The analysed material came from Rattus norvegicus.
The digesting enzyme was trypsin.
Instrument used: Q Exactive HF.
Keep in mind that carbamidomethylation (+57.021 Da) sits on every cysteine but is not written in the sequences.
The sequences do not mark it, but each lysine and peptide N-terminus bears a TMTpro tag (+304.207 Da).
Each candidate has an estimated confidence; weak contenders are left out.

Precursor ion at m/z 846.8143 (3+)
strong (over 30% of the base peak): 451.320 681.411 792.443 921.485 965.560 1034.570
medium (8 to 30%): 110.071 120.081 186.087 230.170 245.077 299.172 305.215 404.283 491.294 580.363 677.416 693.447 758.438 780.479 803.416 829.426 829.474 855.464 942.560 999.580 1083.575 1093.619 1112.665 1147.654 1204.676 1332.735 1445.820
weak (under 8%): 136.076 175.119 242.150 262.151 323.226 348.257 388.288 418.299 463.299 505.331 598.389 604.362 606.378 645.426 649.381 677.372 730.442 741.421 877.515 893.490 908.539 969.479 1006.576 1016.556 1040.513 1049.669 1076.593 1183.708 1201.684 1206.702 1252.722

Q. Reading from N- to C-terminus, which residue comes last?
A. Lysine, symbol K.

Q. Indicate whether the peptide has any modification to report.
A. No modifications to list.

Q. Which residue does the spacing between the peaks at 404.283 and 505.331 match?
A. That is a gap of 101.048, so it matches threonine (T) (residue mass 101.048).

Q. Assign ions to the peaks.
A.
451.320 y1 +K
580.363 y2 +E
681.411 y3 +T
780.479 y4 +V
908.539 y5 +Q
965.560 y6 +G
1093.619 y7 +Q
1206.702 y8 +L
404.283 b1 +V
505.331 b2 +T
606.378 b3 +T
677.416 b4 +A
792.443 b5 +D
921.485 b6 +E
1034.570 b7 +L
1147.654 b8 +L
1204.676 b9 +G
1332.735 b10 +Q
1445.820 b11 +L
1076.593 y7-NH3
1016.556 b7-H2O
893.490 a6
1006.576 a7
186.087 int. GQ
242.150 int. QL
245.077 int. DE
299.172 int. LGQ
305.215 intact tag

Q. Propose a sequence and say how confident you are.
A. VTTADELLGQLQGQVTEK
Probability: 99%

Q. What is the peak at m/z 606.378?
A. m/z 606.378 is due to b3, that is, the first 3 residues (VTT), charge 1+.

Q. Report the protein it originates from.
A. A-kinase anchoring protein 9 (Akap9, A0A0G2K548), residues 332 to 349; the same sequence is also encoded elsewhere (other genes: 2).

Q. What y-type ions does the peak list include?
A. y1, y2, y3, y4, y5, y6, y7 and y8.

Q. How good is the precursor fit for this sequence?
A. Against the calculated m/z of 846.8139, the error is +0.5 ppm.